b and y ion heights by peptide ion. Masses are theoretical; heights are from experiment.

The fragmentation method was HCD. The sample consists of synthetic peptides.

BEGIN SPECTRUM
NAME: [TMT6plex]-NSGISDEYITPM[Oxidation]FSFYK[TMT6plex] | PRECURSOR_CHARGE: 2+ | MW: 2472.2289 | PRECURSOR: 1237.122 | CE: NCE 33
344.213 (35) b1,
376.276 (71) y1,
431.245 (24) b2,
488.267 (29) b3,
539.339 (53) y2,
601.351 (59) b4,
686.407 (29) y3,
688.383 (24) b5,
773.440 (35) y4,
803.410 (100) b6,
920.508 (18) y5,
932.452 (59) b7,
1095.516 (65) b8,
1164.596 (53) y7,
1208.600 (71) b9,
1265.644 (35) y8,
1309.647 (65) b10,
1378.728 (6) y9
END SPECTRUM

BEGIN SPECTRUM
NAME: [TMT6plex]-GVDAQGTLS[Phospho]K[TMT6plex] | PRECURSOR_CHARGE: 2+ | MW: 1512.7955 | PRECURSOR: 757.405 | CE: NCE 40
287.192 (30) b1,
376.276 (22) y1,
386.260 (19) b2,
501.287 (100) b3,
572.324 (20) b4,
700.383 (21) b5,
757.404 (18) y4,
814.427 (4) y5,
858.452 (9) b7,
971.536 (4) b8
END SPECTRUM

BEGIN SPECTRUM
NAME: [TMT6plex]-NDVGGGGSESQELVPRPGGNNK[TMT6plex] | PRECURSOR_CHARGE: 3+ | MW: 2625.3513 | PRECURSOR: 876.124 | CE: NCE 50
344.213 (27) b1,
376.276 (14) y1,
408.232 (2) y6^2,
459.240 (100) b2,
490.319 (6) y2,
558.308 (15) b3,
604.362 (2) y3,
615.330 (16) b4,
672.351 (10) b5,
718.405 (6) y5,
729.373 (10) b6,
786.394 (16) b7,
815.457 (18) y6,
873.426 (9) b8,
1002.469 (8) b9,
1068.611 (2) y8,
1089.501 (3) b10,
1217.560 (2) b11
END SPECTRUM

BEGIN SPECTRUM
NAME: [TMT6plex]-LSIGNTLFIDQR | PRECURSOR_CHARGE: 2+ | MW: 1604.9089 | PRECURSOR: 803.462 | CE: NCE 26
303.178 (100) y2,
343.254 (14) b1,
430.286 (5) b2,
543.370 (5) b3,
928.567 (5) b7,
1063.553 (5) y9,
1263.669 (10) y11,
1303.746 (43) b10
END SPECTRUM

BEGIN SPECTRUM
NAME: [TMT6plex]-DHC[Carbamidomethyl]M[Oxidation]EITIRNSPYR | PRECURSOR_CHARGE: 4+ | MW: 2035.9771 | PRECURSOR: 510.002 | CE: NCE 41
175.119 (62) y1,
218.121 (1) y3^2,
241.632 (28) b2^2,
321.647 (21) b3^2,
338.182 (4) y2,
345.197 (100) b1,
395.165 (9) b4^2,
396.709 (5) y6^2,
435.235 (17) y3,
453.251 (13) y7^2,
459.686 (12) b5^2,
467.899 (3) b9^3,
482.256 (75) b2,
503.775 (31) y8^2,
516.228 (2) b6^2,
522.267 (11) y4,
560.317 (42) y9^2,
624.838 (32) y10^2,
636.310 (23) y5,
642.287 (8) b3,
758.366 (5) b10^2
END SPECTRUM

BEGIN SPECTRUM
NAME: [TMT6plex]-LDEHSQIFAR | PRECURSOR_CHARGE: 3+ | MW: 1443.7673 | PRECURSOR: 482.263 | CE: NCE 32
175.119 (29) y1,
246.156 (10) y2,
343.254 (5) b1,
362.695 (45) b4^2,
393.224 (34) y3,
406.211 (25) b5^2,
429.733 (11) y7^2,
458.281 (85) b2,
470.240 (24) b6^2,
494.254 (9) y8^2,
506.309 (46) y4,
526.782 (7) b7^2,
551.767 (3) y9^2,
587.324 (100) b3,
634.367 (41) y5,
721.399 (86) y6,
724.383 (10) b4,
811.415 (4) b5,
858.458 (3) y7,
939.473 (1) b6
END SPECTRUM

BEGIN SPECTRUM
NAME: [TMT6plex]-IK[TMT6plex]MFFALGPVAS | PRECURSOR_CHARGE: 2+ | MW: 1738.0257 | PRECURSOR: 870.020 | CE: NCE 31
343.254 (3) b1,
373.208 (14) y4,
430.230 (10) y5,
543.314 (2) y6,
598.867 (49) b6^2,
614.351 (1) y7,
655.409 (53) b7^2,
683.920 (100) b8^2,
700.512 (2) b2,
732.446 (9) b9^2,
781.980 (64) b10^2,
817.499 (33) b11^2,
831.553 (3) b3,
978.621 (4) b4,
1125.689 (8) b5,
1196.727 (20) b6,
1309.811 (17) b7,
1366.832 (20) b8,
1396.786 (1) y11
END SPECTRUM

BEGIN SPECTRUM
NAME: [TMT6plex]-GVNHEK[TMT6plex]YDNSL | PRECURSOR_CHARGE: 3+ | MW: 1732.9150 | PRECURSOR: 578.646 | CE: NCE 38
110.071 (69) imm(H),
132.102 (6) y1,
219.134 (11) y2,
287.192 (5) b1,
319.185 (48) b4^2,
333.177 (2) y3,
383.706 (43) b5^2,
386.260 (18) b2,
500.303 (100) b3,
562.335 (31) b6^2,
617.817 (2) y8^2,
637.362 (15) b4,
643.867 (5) b7^2,
701.380 (22) b8^2,
758.401 (9) b9^2,
766.405 (10) b5,
801.917 (1) b10^2,
968.525 (12) y6,
1097.568 (6) y7
END SPECTRUM

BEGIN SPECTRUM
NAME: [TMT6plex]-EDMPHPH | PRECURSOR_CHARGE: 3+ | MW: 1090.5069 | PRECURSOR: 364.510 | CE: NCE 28
156.077 (15) y1,
195.598 (2) y3^2,
244.124 (17) y4^2,
253.130 (57) y2,
309.644 (2) y5^2,
359.213 (11) b1,
390.188 (4) y3,
420.200 (2) b5^2,
474.240 (100) b2,
487.241 (13) y4,
605.280 (20) b3
END SPECTRUM

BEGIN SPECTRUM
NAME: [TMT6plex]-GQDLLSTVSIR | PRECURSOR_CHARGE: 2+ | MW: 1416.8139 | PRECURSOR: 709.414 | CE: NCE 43
175.119 (59) y1,
287.192 (17) b1,
288.203 (8) y2,
375.235 (9) y3,
415.250 (14) b2,
474.303 (7) y4,
530.277 (100) b3,
575.351 (6) y5,
643.361 (57) b4,
662.383 (12) y6,
756.445 (26) b5,
775.467 (8) y7,
843.477 (15) b6,
888.551 (37) y8,
944.525 (10) b7,
1003.578 (5) y9,
1043.593 (4) b8,
1130.625 (3) b9,
1131.637 (4) y10
END SPECTRUM